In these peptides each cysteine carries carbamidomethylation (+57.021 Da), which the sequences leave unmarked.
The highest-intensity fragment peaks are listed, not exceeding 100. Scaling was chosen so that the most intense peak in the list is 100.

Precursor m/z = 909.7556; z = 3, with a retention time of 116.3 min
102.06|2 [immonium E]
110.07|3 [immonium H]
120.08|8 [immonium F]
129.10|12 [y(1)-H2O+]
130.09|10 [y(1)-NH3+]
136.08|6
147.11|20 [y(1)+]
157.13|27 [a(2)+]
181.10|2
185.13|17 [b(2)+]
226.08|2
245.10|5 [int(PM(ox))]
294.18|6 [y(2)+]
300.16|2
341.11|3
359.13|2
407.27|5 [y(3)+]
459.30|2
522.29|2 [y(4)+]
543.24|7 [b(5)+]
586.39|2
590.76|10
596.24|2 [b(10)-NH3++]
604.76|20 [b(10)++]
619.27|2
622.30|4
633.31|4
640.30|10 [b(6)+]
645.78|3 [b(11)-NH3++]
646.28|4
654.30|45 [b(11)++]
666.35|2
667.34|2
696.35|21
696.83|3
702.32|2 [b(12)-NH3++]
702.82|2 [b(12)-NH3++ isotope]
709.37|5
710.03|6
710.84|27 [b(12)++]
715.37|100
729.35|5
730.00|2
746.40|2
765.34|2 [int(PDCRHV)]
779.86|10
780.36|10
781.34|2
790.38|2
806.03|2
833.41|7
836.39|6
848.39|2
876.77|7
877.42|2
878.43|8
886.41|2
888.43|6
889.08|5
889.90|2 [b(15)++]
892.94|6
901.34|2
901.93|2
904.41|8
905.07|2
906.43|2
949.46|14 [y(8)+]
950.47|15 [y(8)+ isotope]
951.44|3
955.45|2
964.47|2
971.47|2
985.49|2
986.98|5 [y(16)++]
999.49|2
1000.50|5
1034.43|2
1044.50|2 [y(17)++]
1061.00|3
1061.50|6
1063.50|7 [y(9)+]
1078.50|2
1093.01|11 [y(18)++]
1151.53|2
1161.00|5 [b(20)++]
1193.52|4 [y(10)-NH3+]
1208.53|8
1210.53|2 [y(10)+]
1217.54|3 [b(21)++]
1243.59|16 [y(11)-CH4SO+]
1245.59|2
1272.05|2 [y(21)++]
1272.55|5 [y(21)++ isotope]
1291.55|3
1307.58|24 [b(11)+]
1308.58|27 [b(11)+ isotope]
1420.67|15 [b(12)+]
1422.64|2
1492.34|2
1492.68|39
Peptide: ALENDPDCRHVIPM(ox)NPNTDDLFK, probability 99%
Modifications: oxidation on M14 | Molecular formula: C115H179N33O40S2 | Matched intensity: 51% | Bonds covered: 14 of 22 | From protein: Plastin-3 (PLS3, P13797) | Location: 136-158 | Measured neutral mass: 2726.245 Da | Stretches of unproven order: A1-L2, E3-D5, C8-H10, P16-D19

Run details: Derived from Homo sapiens. Conditions of this sample: method: Q Exactive, LC-MS/MS. Digestion enzyme: trypsin. Fragmentation was carried out by HCD.